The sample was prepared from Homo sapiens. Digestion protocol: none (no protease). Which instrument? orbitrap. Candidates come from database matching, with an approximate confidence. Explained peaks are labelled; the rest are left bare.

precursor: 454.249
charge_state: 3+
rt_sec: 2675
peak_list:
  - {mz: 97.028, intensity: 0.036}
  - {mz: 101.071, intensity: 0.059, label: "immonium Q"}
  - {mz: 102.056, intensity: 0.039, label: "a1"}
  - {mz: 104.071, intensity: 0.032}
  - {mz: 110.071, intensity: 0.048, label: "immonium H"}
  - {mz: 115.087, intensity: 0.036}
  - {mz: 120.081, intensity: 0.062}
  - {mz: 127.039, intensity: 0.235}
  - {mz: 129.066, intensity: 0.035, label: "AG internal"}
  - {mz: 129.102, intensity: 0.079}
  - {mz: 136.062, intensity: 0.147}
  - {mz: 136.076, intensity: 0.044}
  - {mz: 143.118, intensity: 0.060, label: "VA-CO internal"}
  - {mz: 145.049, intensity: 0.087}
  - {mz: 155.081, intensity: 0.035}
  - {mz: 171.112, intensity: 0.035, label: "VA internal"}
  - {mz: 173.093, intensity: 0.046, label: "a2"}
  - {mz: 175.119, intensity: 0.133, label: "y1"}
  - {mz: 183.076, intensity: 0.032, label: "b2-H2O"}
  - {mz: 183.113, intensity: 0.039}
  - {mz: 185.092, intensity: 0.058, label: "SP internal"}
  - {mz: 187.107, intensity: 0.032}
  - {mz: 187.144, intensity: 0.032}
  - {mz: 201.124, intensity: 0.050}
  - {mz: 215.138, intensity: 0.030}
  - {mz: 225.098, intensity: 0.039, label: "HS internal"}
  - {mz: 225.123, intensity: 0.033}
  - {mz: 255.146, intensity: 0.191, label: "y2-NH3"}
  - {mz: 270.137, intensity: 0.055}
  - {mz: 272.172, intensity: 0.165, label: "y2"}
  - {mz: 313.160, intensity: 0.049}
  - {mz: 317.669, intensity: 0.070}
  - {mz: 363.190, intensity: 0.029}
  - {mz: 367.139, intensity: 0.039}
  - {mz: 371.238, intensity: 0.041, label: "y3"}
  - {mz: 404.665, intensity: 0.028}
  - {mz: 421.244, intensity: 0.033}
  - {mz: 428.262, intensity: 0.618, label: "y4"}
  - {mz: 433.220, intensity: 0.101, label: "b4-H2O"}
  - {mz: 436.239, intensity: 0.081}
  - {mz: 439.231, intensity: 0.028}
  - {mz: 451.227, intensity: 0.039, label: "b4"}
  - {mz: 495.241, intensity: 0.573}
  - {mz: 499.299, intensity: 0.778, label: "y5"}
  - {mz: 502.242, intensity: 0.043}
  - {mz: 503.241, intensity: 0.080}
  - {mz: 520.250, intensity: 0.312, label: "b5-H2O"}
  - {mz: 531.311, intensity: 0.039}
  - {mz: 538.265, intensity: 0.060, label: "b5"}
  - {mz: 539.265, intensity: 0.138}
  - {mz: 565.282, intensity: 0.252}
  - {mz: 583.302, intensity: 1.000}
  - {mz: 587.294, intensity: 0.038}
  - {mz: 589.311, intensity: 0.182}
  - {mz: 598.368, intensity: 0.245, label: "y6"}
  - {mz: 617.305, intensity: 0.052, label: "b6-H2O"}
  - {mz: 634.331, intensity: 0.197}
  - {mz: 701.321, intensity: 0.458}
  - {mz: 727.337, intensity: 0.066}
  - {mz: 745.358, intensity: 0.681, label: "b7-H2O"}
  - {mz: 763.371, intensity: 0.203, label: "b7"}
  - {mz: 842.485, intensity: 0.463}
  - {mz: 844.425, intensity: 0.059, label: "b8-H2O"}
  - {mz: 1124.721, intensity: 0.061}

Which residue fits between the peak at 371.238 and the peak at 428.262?
The gap amounts to 57.024; the matching residue is glycine (G) at residue mass 57.021.

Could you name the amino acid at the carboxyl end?
R (arginine).

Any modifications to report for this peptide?
No modification to report.

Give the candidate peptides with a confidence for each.
EAIHSPQVAGVPR [0.99]

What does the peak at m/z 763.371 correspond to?
m/z 763.371 corresponds to b7, i.e. the first 7 residues (EAIHSPQ), charge 1+.

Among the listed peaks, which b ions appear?
b4, b5 and b7.

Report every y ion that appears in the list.
y1, y2, y3, y4, y5 and y6.